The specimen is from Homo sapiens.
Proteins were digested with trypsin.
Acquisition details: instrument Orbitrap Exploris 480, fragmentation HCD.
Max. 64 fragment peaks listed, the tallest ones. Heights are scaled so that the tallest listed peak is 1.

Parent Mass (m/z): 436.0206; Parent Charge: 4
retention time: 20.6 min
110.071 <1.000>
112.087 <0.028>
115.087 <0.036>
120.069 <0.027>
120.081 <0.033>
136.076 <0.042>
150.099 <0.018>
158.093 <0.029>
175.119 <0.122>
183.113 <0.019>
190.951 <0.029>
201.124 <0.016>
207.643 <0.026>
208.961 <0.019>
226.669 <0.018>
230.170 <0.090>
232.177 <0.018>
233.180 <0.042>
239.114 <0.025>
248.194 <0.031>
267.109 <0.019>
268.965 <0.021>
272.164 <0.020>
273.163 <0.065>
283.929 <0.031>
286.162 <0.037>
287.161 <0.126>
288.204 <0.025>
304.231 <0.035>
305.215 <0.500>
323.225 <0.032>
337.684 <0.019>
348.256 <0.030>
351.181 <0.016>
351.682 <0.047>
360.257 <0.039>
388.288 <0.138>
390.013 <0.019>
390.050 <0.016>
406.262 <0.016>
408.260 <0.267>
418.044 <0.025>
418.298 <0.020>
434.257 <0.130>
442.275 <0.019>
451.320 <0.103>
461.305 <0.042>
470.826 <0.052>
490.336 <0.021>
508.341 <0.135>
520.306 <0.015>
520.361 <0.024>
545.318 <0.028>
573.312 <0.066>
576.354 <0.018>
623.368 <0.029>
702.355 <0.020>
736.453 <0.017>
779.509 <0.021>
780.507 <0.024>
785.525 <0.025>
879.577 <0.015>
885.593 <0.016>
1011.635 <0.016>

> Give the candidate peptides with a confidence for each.
[+304.2071]-MHEVK[+304.2071]GK[+304.2071]
Reliability: secure, 99%

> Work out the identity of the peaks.
110.071 is Imm-H, 305.215 is cleaved tag, 408.260 is a1, 508.341 is y2, 287.161 is b2++, 451.320 is y1, 573.312 is b2, 470.826 is y3++, 351.682 is b3++, 545.318 is a2, 239.114 is internal HE-CO, 520.361 is y4++, 702.355 is b3, 267.109 is internal HE

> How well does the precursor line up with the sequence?
By calculation the m/z is 436.0207, which means an error of -0.3 ppm.

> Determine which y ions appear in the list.
y1, y2, y3 and y4.